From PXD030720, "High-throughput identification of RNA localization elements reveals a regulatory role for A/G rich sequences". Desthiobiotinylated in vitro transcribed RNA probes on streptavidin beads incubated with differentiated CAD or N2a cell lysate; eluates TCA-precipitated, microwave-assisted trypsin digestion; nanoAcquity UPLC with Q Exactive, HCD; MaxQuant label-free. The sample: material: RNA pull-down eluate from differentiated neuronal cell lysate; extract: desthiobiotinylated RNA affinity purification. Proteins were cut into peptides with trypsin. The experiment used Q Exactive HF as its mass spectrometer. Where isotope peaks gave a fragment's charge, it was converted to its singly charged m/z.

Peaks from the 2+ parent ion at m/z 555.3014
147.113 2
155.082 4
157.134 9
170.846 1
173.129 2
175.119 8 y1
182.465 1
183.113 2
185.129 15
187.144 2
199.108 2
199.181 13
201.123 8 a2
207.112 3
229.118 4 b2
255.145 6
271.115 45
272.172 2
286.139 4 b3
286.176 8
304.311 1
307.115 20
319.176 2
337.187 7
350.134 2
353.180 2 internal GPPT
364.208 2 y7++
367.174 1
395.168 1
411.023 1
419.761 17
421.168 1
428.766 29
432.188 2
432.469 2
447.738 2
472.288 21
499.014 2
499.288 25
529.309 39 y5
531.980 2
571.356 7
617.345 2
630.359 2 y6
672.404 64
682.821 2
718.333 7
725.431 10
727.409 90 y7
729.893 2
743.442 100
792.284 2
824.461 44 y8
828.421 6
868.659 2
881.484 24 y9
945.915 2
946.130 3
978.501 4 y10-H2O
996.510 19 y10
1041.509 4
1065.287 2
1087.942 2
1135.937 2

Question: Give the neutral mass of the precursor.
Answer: 1108.588 Da. Working: subtract the proton mass 1.00728 from the m/z, then multiply by 2.

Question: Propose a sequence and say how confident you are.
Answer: IDGPPTPGSLR
Estimated confidence: 0.98

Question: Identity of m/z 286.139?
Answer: The signal at m/z 286.139 corresponds to b3, namely the first 3 residues (IDG), charge 1+.

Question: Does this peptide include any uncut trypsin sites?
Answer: No missed cleavages.

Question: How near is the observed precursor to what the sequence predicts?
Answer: Compared with the calculated m/z (555.3011), the error amounts to +0.5 ppm.